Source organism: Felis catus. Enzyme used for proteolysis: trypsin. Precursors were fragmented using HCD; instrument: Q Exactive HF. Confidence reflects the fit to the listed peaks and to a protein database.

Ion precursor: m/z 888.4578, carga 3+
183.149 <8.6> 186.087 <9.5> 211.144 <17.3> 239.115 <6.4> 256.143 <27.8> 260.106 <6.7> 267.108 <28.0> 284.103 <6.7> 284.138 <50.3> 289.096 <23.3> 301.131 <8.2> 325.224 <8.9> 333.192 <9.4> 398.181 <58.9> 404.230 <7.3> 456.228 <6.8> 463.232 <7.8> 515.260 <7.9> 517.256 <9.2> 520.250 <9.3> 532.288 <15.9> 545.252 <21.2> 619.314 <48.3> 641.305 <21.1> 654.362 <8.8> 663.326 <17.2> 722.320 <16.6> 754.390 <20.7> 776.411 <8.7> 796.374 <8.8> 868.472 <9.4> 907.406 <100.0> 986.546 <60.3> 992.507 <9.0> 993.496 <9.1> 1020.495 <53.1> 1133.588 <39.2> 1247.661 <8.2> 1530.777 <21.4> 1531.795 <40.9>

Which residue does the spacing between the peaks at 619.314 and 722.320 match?
Between the peaks lies a gap of 103.006, matching cysteine (C), for which the residue mass is 103.009.

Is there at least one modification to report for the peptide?
No.

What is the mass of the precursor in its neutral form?
Result 2662.352 Da; calc: (m/z − 1.00728) × 3.

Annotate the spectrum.
* 183.149 = internal-IP-CO
* 186.087 = internal-GQ
* 211.144 = internal-IP
* 239.115 = a2
* 256.143 = internal-PW-CO
* 260.106 = internal-MQ
* 267.108 = b2
* 284.138 = internal-PW
* 289.096 = internal-CGQ
* 301.131 = internal-WN
* 333.192 = y2
* 398.181 = internal-PWN
* 404.230 = y3
* 456.228 = internal-PVGVC
* 463.232 = b4
* 515.260 = y4-NH3
* 520.250 = b5
* 532.288 = y4
* 545.252 = internal-PWNF
* 619.314 = b6
* 654.362 = internal-PLLMQA
* 663.326 = y5
* 722.320 = b7
* 776.411 = y6
* 907.406 = b9
* 986.546 = y8
* 992.507 = b18-NH3^2+
* 1020.495 = b10
* 1133.588 = b11
* 1247.661 = y10

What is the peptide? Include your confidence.
HEPVGVCGQIIPWNFPLLMQAWK (confidence 99%)